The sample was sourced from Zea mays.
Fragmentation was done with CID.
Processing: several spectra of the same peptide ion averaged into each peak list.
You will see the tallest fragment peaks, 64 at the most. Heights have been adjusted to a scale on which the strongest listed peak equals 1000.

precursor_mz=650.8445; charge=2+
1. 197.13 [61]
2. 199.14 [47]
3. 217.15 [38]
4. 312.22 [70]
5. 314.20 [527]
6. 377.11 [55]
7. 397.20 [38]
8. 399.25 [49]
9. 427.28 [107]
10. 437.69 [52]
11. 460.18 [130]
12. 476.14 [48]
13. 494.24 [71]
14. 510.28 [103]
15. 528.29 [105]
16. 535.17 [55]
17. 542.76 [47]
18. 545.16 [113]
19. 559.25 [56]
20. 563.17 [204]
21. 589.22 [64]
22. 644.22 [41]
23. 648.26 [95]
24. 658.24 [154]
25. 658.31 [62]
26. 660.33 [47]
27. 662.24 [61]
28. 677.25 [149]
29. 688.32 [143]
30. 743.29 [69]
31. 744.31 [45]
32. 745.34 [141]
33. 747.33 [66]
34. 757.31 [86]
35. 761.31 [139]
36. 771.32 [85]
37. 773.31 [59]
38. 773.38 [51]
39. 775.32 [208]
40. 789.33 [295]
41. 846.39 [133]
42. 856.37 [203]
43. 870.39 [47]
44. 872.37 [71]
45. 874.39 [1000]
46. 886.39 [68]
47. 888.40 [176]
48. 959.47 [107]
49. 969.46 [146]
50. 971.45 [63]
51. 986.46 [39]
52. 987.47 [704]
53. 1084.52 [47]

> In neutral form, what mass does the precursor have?
1299.674 Da, i.e. (m/z − 1.00728) × 2.

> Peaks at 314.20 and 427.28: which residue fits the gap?
That is a gap of 113.08, so it matches leucine or isoleucine (L/I) (residue mass 113.08).

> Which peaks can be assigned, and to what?
y2 217.15 | y3 314.20 | y4 427.28 | y7 773.38 | b2 199.14 | b3 312.22 | b4 399.25 | b5 528.29 | b6 688.32 | b7 745.34 | b8 874.39 | b9 987.47 | b10 1084.52 | b5-H2O 510.28 | b8-H2O 856.37 | b9-H2O 969.46 | a6 660.33 | a8 846.39 | a9 959.47 | internal PV 197.13 | internal SEC(cam) 377.11 | internal GELP 397.20 | internal C(cam)GEL 460.18 | internal EC(cam)GE 476.14

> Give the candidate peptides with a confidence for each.
VVISEC(cam)GELPVV
Conf.: 99%

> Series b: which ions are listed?
b2, b3, b4, b5, b6, b7, b8, b9 and b10.

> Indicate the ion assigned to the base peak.
m/z 874.39: b8, the first 8 residues (VVISECGE), charge 1+.

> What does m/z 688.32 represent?
The peak at m/z 688.32 is the ion b6, which here means the first 6 residues (VVISEC), charge 1+.

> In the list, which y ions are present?
y2, y3, y4 and y7.